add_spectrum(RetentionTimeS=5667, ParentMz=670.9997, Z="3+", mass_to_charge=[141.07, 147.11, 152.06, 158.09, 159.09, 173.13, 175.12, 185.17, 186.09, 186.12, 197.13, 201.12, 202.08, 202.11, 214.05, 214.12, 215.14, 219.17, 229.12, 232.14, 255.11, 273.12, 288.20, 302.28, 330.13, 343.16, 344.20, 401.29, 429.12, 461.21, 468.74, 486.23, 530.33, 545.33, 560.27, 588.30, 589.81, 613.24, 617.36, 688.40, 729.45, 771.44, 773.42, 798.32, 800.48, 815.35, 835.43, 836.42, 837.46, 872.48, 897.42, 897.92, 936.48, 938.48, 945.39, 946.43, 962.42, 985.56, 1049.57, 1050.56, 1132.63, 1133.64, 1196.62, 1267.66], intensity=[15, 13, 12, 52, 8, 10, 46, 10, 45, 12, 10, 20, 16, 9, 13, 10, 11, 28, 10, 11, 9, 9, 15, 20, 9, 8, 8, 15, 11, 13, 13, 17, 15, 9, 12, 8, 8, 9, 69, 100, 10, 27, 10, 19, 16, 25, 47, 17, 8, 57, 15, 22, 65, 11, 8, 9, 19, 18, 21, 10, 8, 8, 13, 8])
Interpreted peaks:
y1	175.12
y2	288.20
y3	401.29
y4	530.33
y5	617.36
y6	688.40
y7	835.43
y8	936.48
y8++	468.74
y9	1049.57
y10	1196.62
y11	1267.66
b2	186.09
b3	273.12
b5	486.23
b8	815.35
b9	962.42
y7-CH4SO	771.44
y8-CH4SO	872.48
y9-CH4SO	985.56
y10-CH4SO	1132.63
y10-H2O++	589.81
b3-H2O	255.11
b8-NH3	798.32
b9-NH3	945.39
a2	158.09
int NV-CO	186.12
int LT-H2O	197.13
int VE-CO	201.12
int SN	202.08
int NV	214.12
int LT	215.14
int VE	229.12
int EEA	330.13
int NVE	343.16
y10-CH4SO 13C	1133.64
Leading candidate: NASNVEEAFLTM[Oxidation]ASELIR - 99%
Elemental formula: C85H139N23O31S
Cleavages seen: 14 of 17
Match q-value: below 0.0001
Observed mass: 2009.977 Da
Order taken from the database: N1-A2, N4-V5

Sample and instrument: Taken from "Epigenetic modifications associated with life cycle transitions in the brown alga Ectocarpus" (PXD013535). The sample under study is from Ectocarpus siliculosus. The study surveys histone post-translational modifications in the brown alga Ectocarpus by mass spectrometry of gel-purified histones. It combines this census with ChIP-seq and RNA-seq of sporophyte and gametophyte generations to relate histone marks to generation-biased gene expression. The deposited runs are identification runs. The sample: strain: Ec32; material: histones from isolated nuclei; extract: acid-extracted histones, SDS-PAGE gel band, protease digest. The peptides result from digestion with trypsin. Recorded with HCD fragmentation (instrument: Q Exactive HF-X).